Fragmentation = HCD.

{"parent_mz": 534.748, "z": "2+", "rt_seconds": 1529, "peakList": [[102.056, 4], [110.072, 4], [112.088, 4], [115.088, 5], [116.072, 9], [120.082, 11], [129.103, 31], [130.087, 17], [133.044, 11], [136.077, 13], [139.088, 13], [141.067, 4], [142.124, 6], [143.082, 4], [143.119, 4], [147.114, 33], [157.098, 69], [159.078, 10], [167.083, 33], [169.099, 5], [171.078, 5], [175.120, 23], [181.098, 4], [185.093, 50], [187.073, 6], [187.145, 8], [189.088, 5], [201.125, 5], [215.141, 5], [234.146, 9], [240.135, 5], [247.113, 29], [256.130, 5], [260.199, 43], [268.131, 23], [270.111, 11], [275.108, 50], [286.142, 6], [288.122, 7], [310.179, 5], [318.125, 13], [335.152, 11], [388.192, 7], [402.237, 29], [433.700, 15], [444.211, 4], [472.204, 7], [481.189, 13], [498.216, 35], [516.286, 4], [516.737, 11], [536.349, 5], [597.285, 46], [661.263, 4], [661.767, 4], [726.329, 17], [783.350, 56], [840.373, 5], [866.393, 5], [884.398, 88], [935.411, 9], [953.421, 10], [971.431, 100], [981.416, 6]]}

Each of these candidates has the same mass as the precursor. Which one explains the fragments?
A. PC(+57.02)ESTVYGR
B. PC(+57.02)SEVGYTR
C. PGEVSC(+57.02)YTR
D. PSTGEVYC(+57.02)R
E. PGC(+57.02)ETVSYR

The answer is PSTGEVYC(+57.02)R, option D.

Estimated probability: 99%
Interpreted peaks:
102.056,immonium E
112.088,immonium R-NH3
133.044,immonium C(cam)
136.077,immonium Y
141.067,int TG-H2O
157.098,a2+
159.078,int TG
167.083,b2-H2O+
171.078,int ST-H2O
175.120,y1+
185.093,b2+
187.073,int GE
189.088,int ST
268.131,b3-H2O+
270.111,int TGE-H2O
286.142,b3+
288.122,int TGE
318.125,y2-NH3+
335.152,y2+
433.700,y7-H2O++
444.211,a5+
472.204,b5+
481.189,y3-NH3+
498.216,y3+
597.285,y4+
726.329,y5+
783.350,y6+
866.393,y7-H2O+
884.398,y7+
953.421,y8-H2O+
971.431,y8+